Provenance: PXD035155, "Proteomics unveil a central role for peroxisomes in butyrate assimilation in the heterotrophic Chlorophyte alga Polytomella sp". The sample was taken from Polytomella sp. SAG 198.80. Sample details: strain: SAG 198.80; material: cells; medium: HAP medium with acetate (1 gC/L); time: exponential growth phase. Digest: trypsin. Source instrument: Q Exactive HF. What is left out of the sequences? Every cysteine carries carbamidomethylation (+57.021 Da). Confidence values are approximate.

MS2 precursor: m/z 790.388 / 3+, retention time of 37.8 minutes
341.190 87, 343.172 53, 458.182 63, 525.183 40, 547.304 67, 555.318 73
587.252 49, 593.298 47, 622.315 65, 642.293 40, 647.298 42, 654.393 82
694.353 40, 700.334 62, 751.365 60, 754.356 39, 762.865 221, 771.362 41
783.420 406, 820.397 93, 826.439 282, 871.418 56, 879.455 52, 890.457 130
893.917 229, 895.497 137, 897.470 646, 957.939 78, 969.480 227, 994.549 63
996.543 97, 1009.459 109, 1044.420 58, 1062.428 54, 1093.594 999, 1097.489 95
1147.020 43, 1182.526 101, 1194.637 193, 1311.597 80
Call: ASGWGGAICDSLTPVAGDVTIHGK
Confidence: 90%
Formula: C102H161N29O34S | Monoisotopic mass: 2368.1481 Da | Intensity explained: 52% | Backbone bonds with an ion: 11 of 23 | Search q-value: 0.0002 | From protein: Isochorismatase-like domain-containing protein (PPAR00522_LOCUS14767, A0A7S0VCW5) | Neutral mass: 2368.142 Da | Residues the ladder does not order: A1-A7, C9-S11, G17-D18, T20-I21, H22-K24
Peak labels: 1093.594: y11, 897.470: y9, 826.439: y8, 1194.637: y12, 996.543: y10, 341.190: y3, 654.393: y6, 555.318: y5, 547.304: y11^2, 700.334: b8, 1044.420: b11-H2O, 1062.428: b11, 879.455: y9-H2O, 587.252: b7